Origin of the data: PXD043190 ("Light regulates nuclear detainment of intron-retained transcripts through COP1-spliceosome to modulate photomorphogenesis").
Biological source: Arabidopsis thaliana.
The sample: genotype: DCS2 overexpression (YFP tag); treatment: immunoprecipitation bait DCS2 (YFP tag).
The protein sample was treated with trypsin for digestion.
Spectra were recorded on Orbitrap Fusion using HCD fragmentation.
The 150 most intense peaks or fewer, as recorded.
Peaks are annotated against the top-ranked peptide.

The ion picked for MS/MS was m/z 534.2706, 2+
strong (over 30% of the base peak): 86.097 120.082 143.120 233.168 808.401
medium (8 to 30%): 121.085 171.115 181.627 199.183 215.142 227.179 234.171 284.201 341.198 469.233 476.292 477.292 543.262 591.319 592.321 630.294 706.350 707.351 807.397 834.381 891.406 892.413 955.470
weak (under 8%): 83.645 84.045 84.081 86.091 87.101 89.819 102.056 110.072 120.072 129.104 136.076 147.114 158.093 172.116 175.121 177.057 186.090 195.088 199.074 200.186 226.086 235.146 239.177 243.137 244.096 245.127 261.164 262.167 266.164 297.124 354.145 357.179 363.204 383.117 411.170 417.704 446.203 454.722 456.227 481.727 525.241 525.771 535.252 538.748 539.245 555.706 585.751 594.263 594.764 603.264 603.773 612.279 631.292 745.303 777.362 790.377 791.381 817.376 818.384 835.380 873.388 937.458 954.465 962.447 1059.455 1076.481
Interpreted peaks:
175.12	y1
363.20	y3
476.29	y4
591.32	y5
706.35	y6
807.40	y7
954.47	y8
261.16	b2
158.09	y1-NH3
245.13	y2-NH3
790.38	y7-NH3
233.17	a2
525.77	p-NH3²⁺
86.10	L/I immonium
120.08	F immonium
87.10	L/I immonium M+1
121.09	F immonium M+1
234.17	a2 M+1
262.17	b2 M+1
592.32	y5 M+1
791.38	y7-NH3 M+1
Candidate peptides:
1. LFTDDLTSR (confidence 0.95)
Modifications: none
Matched intensity: 40%
Bonds covered: 7 of 8
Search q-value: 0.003
Stretches of unproven order: T7-S8